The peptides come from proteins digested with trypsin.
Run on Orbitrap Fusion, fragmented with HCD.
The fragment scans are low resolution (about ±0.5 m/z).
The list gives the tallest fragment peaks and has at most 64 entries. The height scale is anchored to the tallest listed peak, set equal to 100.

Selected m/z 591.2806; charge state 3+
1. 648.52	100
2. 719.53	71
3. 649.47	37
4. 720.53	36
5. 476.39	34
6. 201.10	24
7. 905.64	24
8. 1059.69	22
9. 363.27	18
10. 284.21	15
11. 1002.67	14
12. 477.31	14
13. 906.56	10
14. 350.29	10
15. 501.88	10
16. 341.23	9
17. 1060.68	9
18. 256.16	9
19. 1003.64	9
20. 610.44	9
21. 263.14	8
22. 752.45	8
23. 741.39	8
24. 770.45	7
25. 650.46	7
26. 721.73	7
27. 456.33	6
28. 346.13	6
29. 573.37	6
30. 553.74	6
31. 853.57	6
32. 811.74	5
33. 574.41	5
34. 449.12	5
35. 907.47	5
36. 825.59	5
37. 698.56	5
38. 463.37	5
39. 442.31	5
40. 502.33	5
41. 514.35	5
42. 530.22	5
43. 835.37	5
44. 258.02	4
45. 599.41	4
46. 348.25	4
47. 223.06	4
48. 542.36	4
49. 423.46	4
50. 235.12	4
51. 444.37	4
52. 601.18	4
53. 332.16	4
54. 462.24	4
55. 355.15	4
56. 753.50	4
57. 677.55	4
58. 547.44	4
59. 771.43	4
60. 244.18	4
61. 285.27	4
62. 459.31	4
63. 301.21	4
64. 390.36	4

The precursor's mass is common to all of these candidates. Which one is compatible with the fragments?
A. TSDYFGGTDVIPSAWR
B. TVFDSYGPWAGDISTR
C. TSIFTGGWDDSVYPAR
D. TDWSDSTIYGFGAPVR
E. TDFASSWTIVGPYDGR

Best fit: B
Ion matches (b and y): 0 for A, 13 for B, 1 for C, 2 for D and 1 for E.

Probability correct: 0.99
Fragment assignments: y3 at 363.27, y4 at 476.39, y6 at 648.52, y7 at 719.53, y8 at 905.64, y9 at 1002.67, y9^2 at 501.88, y10 at 1059.69, b3 at 348.25, b4 at 463.37, b7 at 770.45, b7-H2O at 752.45, y4 13C at 477.31, y6 13C at 649.47, y7 13C at 720.53, b7-H2O 13C at 753.50, b7 13C at 771.43, y8 13C at 906.56, y9 13C at 1003.64, y10 13C at 1060.68